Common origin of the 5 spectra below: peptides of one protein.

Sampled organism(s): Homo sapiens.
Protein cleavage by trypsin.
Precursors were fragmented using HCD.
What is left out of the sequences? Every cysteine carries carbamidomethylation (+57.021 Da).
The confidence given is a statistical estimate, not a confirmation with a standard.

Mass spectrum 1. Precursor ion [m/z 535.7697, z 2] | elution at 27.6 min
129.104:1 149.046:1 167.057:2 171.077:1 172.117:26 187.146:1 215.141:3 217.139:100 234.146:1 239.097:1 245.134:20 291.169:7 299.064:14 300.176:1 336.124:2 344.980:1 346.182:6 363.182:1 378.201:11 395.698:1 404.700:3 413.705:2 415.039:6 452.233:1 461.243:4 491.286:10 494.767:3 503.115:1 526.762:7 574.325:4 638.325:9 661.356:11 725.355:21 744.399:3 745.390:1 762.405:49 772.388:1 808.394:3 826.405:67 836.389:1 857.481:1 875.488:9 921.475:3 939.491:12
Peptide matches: {"MLTSM(ox)LSGSK": "99%"}
Assigned peaks: 217.139 -> a2, 826.405 -> y8, 762.405 -> y8-CH4SO, 725.355 -> y7, 245.134 -> b2, 939.491 -> y9, 378.201 -> y4, 661.356 -> y7-CH4SO, 491.286 -> y5, 638.325 -> y6, 875.488 -> y9-CH4SO, 291.169 -> y3, 526.762 -> parent-H2O²⁺, 346.182 -> b3, 461.243 -> y9-H2O²⁺, 574.325 -> y6-CH4SO, 404.700 -> y8-H2O²⁺, 215.141 -> internal-LT, 921.475 -> y9-H2O, 808.394 -> y8-H2O, 413.705 -> y8²⁺, 336.124 -> internal-TSM(ox), 363.182 -> y7²⁺, 129.104 -> y1-H2O, 234.146 -> y2, 187.146 -> internal-LT-CO

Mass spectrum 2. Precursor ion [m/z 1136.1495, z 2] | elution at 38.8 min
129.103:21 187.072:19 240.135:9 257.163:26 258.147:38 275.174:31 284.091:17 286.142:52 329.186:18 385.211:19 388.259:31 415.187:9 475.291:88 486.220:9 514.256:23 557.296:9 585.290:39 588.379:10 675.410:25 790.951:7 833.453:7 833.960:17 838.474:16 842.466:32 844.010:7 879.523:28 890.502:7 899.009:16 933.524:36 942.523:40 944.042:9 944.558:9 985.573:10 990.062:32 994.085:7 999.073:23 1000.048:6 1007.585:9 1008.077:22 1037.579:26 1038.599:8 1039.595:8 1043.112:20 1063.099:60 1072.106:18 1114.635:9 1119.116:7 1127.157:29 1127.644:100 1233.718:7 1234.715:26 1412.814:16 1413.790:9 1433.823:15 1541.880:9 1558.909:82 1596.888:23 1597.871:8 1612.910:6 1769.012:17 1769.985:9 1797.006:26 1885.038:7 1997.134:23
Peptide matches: {"GEVVEAKPARPVTVYSISLQK": "99%"}
Assigned peaks: 1127.644 -> parent-NH3²⁺, 475.291 -> y4, 1558.909 -> y14, 1063.099 -> b20²⁺, 286.142 -> b3, 942.523 -> b18²⁺, 585.290 -> b6, 258.147 -> a3, 933.524 -> b18-H2O²⁺, 990.062 -> b19-H2O²⁺, 842.466 -> b16²⁺, 388.259 -> y3, 275.174 -> y2, 1127.157 -> parent-H2O²⁺, 879.523 -> y16²⁺, 1797.006 -> b17, 257.163 -> y2-H2O, 1037.579 -> b10, 1234.715 -> y11, 675.410 -> y6, 1596.888 -> b15, 1997.134 -> b19, 999.073 -> b19²⁺, 514.256 -> b5, 129.103 -> y1-H2O, 1043.112 -> y19²⁺, 187.072 -> b2, 385.211 -> b4, 329.186 -> internal-EAK, 833.960 -> b16-NH3²⁺, 1769.012 -> a17, 899.009 -> b17²⁺, 838.474 -> y7, 1433.823 -> b14, 588.379 -> y5, 1541.880 -> y14-NH3, 944.042 -> y17²⁺, 557.296 -> a6, 1039.595 -> y9 M+1, 1038.599 -> y9, 844.010 -> y15²⁺, 890.502 -> b17-NH3²⁺, 1233.718 -> b12, 833.453 -> b16-H2O²⁺

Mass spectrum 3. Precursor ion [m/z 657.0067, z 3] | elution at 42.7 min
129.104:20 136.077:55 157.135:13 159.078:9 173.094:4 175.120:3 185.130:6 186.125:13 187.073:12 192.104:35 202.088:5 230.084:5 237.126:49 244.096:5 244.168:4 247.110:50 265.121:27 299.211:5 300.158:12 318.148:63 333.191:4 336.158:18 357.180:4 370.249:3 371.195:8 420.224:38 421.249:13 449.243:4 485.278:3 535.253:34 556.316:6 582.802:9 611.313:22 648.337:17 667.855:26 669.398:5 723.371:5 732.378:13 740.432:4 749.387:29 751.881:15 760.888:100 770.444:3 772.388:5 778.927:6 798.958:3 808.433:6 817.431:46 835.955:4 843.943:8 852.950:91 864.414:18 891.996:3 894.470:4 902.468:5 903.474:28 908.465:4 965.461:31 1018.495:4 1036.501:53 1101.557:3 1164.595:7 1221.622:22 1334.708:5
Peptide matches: {"YTAIGELGKATDTLDSTGR": "99%"}
Assigned peaks: 760.888 -> y15²⁺, 852.950 -> y17²⁺, 318.148 -> b3-H2O, 136.077 -> immonium Y, 1036.501 -> y10, 247.110 -> b2-H2O, 237.126 -> a2, 817.431 -> y16²⁺, 420.224 -> y4, 535.253 -> y5, 965.461 -> y9, 749.387 -> y7, 903.474 -> y18²⁺, 265.121 -> b2, 667.855 -> y13²⁺, 611.313 -> y12²⁺, 1221.622 -> y12, 336.158 -> b3, 864.414 -> y8, 648.337 -> y6, 751.881 -> y15-H2O²⁺, 186.125 -> internal-GK, 421.249 -> a4, 732.378 -> y14²⁺, 157.135 -> internal-AI-CO, 300.158 -> internal-IGE, 187.073 -> internal-GE, 582.802 -> y11²⁺, 159.078 -> internal-TG, 843.943 -> y17-H2O²⁺, 371.195 -> internal-AIGE, 1164.595 -> y11, 185.130 -> internal-AI, 299.211 -> internal-LGK, 1334.708 -> y13, 723.371 -> y14-H2O²⁺, 357.180 -> internal-GELG, 1018.495 -> y10-H2O, 333.191 -> y3, 173.094 -> internal-TA, 449.243 -> b4, 894.470 -> y18-H2O²⁺, 175.120 -> y1, 370.249 -> internal-LGKA

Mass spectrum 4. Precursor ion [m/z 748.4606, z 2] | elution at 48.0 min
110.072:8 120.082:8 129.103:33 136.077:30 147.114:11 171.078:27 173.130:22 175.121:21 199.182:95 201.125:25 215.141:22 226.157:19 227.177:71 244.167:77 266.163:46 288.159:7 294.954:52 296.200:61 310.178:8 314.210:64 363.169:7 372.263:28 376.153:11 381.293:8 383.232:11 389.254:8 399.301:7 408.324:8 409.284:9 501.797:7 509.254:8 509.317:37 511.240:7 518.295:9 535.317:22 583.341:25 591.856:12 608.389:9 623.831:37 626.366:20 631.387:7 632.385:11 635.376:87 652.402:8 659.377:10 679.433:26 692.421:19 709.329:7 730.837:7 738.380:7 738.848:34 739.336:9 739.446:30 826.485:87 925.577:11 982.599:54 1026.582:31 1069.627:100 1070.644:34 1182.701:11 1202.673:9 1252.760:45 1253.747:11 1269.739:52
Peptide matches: {"LLSLSGVFAVHKPK": "99%"}
Assigned peaks: 1069.627 -> y10, 199.182 -> a2, 635.376 -> y12²⁺, 826.485 -> y7, 244.167 -> y2, 227.177 -> b2, 314.210 -> b3, 296.200 -> b3-H2O, 982.599 -> y9, 1269.739 -> y12, 266.163 -> internal-HK, 1252.760 -> b12, 509.317 -> y4, 129.103 -> y1-H2O, 739.446 -> parent-H2O²⁺, 372.263 -> y3, 679.433 -> y6, 583.341 -> y11-NH3²⁺, 201.125 -> internal-LS, 173.130 -> internal-LS-CO, 535.317 -> y10²⁺, 626.366 -> y12-H2O²⁺, 226.157 -> y2-H2O, 591.856 -> y11²⁺, 1182.701 -> y11, 147.114 -> y1, 925.577 -> y8, 409.284 -> b4-H2O, 608.389 -> y5, 110.072 -> immonium H, 652.402 -> b7-H2O, 120.082 -> immonium F, 288.159 -> internal-SLS

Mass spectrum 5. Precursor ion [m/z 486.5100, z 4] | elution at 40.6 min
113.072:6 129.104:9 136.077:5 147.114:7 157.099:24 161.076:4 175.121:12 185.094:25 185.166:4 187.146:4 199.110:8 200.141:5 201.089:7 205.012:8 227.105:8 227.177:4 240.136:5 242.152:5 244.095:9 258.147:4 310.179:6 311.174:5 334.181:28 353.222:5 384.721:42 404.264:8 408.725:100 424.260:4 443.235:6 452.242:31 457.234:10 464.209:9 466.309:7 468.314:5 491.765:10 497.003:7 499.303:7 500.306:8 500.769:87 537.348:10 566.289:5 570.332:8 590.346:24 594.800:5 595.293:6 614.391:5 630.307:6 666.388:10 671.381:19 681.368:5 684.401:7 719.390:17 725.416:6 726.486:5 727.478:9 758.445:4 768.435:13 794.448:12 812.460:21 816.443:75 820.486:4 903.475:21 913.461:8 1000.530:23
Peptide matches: {"EKLLAEAGMPSPEWTKR": "99%"}
Assigned peaks: 408.725 -> y6²⁺, 500.769 -> y8²⁺, 816.443 -> y6, 452.242 -> y7²⁺, 334.181 -> y8³⁺, 185.094 -> internal-PS, 590.346 -> y4, 157.099 -> internal-PS-CO, 1000.530 -> y8, 903.475 -> y7, 812.460 -> b8, 719.390 -> y5, 794.448 -> b8-H2O, 175.121 -> y1, 491.765 -> y8-H2O²⁺, 537.348 -> b5-H2O, 666.388 -> b6-H2O, 404.264 -> y3, 227.105 -> internal-PE, 199.110 -> internal-PE-CO, 466.309 -> b4-H2O, 684.401 -> b6, 201.089 -> internal-AE, 443.235 -> y7-H2O²⁺, 594.800 -> y10²⁺, 353.222 -> b3-H2O, 240.136 -> b2-H2O, 566.289 -> y9²⁺, 227.177 -> internal-LL, 258.147 -> b2

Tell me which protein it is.
Pseudouridylate synthase TRUB1 (TRUB1, Q8WWH5).

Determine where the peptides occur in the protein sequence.
LLSLSGVFAVHKPK (65-78), EKLLAEAGMPSPEWTKR (91-107), MLTSMLSGSK (138-147), YTAIGELGKATDTLDSTGR (149-167), GEVVEAKPARPVTVYSISLQK (217-237).

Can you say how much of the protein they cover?
Together they cover 81 out of 349 residues (23%).